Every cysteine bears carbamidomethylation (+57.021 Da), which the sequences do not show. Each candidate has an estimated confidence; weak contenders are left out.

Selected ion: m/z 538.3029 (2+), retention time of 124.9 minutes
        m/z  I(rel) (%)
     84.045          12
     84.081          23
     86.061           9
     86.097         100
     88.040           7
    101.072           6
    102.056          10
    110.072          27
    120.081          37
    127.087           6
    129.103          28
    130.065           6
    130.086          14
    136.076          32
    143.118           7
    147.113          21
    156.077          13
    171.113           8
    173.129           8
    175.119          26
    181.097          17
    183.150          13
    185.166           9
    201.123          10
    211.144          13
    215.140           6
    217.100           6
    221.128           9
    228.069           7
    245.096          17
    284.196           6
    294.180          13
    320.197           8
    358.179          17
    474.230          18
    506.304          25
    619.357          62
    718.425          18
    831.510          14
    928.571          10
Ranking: {"M(ox)PLVPSFLR": 0.99}
Modifications: oxidation on M1
Theoretical neutral mass: 1074.5896 Da
Intensity explained: 56%
From protein: Intramembrane protease 2 (imp-2, P49049)
Neutral mass: 1074.591 Da
Stretches of unproven order: P5-L8
Peak assignments: 86.10 immonium L/I; 619.36 y5; 120.08 immonium F; 175.12 y1; 506.30 p-CH4SO 2+; 718.43 y6; 358.18 b3; 181.10 b2-CH4SO; 245.10 b2; 831.51 y7; 183.15 int(PL-CO); 294.18 b3-CH4SO; 211.14 int(PL); 928.57 y8; 217.10 a2

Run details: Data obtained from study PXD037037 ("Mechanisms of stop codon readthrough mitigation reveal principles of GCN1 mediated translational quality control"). The study covers Caenorhabditis elegans and Homo sapiens. For digestion, trypsin was used. Data were collected with HCD fragmentation on Q Exactive HF.